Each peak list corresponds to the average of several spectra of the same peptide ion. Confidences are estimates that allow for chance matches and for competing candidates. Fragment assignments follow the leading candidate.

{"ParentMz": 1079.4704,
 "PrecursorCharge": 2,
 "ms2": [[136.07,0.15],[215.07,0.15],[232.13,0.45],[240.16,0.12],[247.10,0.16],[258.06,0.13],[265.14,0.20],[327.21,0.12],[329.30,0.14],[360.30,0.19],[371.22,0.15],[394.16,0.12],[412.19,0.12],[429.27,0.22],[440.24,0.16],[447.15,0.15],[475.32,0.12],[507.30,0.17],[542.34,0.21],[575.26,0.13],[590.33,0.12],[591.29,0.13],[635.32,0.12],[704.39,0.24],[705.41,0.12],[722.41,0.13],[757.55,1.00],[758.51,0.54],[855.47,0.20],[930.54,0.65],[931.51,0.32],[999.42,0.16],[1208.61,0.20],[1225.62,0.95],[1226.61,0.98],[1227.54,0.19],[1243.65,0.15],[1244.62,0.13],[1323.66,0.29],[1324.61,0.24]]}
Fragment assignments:
y11	1226.61
y12-H3PO4	1225.62
y9	930.54
y2	232.13
y9 isotope	931.51
y12	1323.66
y12 isotope	1324.61
y7 or b6-H2O	704.39
y4-NH3	429.27
b2	265.14
b3-H2O	360.30
y11 isotope	1227.54
b4	507.30
b2-H2O	247.10
y10-H3PO4	999.42
y2-NH3	215.07
y3-H2O	329.30
b6	722.41
y6	590.33
b5	635.32
Peptide candidates:
1) YTIEQSIPES(ph)PENGSVDGR | very high, 99%
Modifications: phosphorylation on S10 | Chemical formula: C87H137N24O38P | Calculated mass: 2156.9263 Da | Matched intensity: 59% | Backbone bonds with an ion: 9 of 18 | Stretches of unproven order: Y1-T2, I3-E4, E9-S10, P11-N13, G14-D17, G18-R19

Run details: Sample organism: Zea mays. Precursors were fragmented using HCD. Fragments were measured at unit resolution, so match them within 0.5 m/z.